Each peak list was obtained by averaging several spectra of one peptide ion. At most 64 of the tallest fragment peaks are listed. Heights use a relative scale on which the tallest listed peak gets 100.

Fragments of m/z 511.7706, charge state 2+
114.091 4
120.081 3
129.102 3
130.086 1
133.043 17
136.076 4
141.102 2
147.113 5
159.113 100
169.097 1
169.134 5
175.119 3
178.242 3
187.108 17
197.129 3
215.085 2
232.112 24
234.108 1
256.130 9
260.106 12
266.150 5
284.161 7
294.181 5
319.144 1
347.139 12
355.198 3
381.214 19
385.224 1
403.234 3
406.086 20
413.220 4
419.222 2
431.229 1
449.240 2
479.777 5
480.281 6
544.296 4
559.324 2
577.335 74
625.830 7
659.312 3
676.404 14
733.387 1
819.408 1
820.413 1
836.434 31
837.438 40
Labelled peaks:
* 147.113 = y1+
* 294.181 = y2+
* 381.214 = y3+
* 480.281 = y4+
* 577.335 = y5+
* 676.404 = y6+
* 836.434 = y7+
* 187.108 = b2+
* 347.139 = b3+
* 129.102 = y1-H2O+
* 130.086 = y1-NH3+
* 559.324 = y5-H2O+
* 819.408 = y7-NH3+
* 169.097 = b2-H2O+
* 159.113 = a2+
* 319.144 = a3+
* 169.134 = int. VP-CO
* 197.129 = int. VP
* 232.112 = int. VC[+57.0215]-CO
* 260.106 = int. VC[+57.0215]
* 266.150 = int. PVS-H2O
* 284.161 = int. PVS
* 431.229 = int. PVSF
* 120.081 = imm(F)
* 133.043 = imm(C(cam))
Shortlist:
- SVC[+57.0215]VPVSFK: confident
Intensity explained: 75%

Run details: The sample analysed here came from Homo sapiens. Fragmentation was carried out by HCD.